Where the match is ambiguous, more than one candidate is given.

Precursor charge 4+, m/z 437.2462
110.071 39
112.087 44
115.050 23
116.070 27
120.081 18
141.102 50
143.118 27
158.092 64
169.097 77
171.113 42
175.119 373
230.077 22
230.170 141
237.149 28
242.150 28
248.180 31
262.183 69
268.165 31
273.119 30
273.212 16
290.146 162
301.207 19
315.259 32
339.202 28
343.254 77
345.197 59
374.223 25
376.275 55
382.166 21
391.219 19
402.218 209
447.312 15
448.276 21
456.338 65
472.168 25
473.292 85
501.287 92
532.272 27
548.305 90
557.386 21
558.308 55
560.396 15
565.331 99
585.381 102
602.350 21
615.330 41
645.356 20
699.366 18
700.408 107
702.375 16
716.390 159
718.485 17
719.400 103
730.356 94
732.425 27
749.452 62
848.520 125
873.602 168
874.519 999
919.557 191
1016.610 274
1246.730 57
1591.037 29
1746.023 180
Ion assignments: Imm-H at 110.071, Imm-R-NH3 at 112.087, y1-NH3 at 158.092, y1 at 175.119, int(GGD) at 230.077, intact tag at 230.170, int(AVA) at 242.150, int(PAV) at 268.165, int(PAVA) at 339.202, b1 at 345.197, a2 at 374.223, int(PHR) at 391.219, b2 at 402.218, a3 at 473.292, b3 at 501.287, y4-NH3 at 548.305, b4 at 558.308, y4 at 565.331, b5 at 615.330, b13-H2O 2+ at 699.366, b6 at 730.356, y6-NH3 at 732.425, y6 at 749.452, y7 at 848.520, y8 at 919.557, y9 at 1016.610
Top candidate: (tmt)-DGVGGDPAVALPHRR (almost certain)
Mods: a TMT 6/10/11-plex tag on the N-terminus | Calculated mass: 1744.9536 Da | Bond coverage: 11 of 14 | Protein match: Protein ERGIC-53 (LMAN1, P49257) | Specificity: one end was not made by the enzyme | Order not fixed by the main ion series: A10-L11, P12-R14

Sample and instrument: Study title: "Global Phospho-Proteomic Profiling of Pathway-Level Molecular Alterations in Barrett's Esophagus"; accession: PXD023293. The sample under study is from Homo sapiens. Experimental condition: material: esophageal biopsy; multiplexed: Barrett's esophagus, paired adjacent normal and non-Barrett's control biopsies. For digestion, trypsin was used. Acquired on Q Exactive HF-X. The software merged each recognised isotope cluster into one peak at charge 1.